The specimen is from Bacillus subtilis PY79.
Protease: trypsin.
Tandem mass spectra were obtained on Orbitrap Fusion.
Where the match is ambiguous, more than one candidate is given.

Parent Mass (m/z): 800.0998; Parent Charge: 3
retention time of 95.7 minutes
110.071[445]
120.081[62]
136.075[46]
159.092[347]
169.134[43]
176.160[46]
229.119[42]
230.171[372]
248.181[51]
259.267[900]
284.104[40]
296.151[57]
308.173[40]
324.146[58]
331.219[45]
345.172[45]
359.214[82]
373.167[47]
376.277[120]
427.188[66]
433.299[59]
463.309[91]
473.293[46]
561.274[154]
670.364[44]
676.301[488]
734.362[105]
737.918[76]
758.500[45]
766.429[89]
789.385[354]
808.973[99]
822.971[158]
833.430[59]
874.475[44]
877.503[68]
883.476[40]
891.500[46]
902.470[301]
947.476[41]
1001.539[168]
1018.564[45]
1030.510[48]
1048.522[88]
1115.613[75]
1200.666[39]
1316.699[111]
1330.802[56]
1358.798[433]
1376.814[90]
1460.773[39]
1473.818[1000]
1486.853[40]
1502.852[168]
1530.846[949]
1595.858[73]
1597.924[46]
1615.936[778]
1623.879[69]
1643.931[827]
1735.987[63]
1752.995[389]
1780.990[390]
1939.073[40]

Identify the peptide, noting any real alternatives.
[TMT6plex]-ESDDLLVK[TMT6plex]DGLHWWNI (99%)

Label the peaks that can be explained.
H immonium	110.071
W immonium	159.092
y2-17	229.119
intact tag	230.171
int. HW-28	296.151
int. GLH	308.173
int. HW	324.146
a1	331.219
int. WW-28	345.172
b1	359.214
int. WW	373.167
int. K[TMT6plex]D	473.293
b3	561.274
b4	676.301
b5	789.385
a6	874.475
b6	902.470
b7	1001.539
a8	1330.802
b8	1358.798
b9	1473.818
a10	1502.852
b10	1530.846
a11	1615.936
b11	1643.931
a12	1752.995
b12	1780.990

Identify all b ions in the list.
b1, b3, b4, b5, b6, b7, b8, b9, b10, b11 and b12.